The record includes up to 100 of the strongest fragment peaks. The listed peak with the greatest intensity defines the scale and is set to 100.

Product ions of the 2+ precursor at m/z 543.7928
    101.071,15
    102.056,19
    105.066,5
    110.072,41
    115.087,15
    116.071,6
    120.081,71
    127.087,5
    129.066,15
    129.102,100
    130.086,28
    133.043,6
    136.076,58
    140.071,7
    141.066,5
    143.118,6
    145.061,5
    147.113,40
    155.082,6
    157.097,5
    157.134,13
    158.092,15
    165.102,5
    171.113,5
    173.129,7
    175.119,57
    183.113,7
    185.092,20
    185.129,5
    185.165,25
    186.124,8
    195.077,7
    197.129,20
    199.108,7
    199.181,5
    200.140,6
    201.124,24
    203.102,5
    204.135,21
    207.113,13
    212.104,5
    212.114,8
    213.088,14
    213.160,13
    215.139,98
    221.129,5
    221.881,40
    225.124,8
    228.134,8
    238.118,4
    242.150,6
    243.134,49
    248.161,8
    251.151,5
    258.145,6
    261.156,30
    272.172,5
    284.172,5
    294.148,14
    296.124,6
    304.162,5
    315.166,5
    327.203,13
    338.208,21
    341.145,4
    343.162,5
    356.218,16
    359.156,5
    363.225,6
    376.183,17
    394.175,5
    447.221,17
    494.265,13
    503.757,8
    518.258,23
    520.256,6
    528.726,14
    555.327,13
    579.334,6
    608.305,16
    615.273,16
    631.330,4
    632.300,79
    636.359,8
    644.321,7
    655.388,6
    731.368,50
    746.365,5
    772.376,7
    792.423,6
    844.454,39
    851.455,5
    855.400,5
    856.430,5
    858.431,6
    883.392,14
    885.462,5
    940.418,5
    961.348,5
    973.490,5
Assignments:
* 147.11 = y1
* 261.16 = y2
* 376.18 = y3
* 447.22 = y4
* 518.26 = y5
* 632.30 = y6
* 731.37 = y7
* 844.45 = y8
* 243.13 = b2
* 356.22 = b3
* 129.10 = y1-H2O
* 130.09 = y1-NH3
* 359.16 = y3-NH3
* 615.27 = y6-NH3
* 225.12 = b2-H2O
* 338.21 = b3-H2O
* 102.06 = a1
* 215.14 = a2
* 327.20 = internal LVN
First choice: EILVNAADNK
Assignment confidence: very strong, 99%
Modifications: none; Explained intensity: 42%; Bonds covered: 8 of 9; Residues the ladder does not order: E1-I2

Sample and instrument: The biological source of the sample is Homo sapiens. Frag. method: HCD.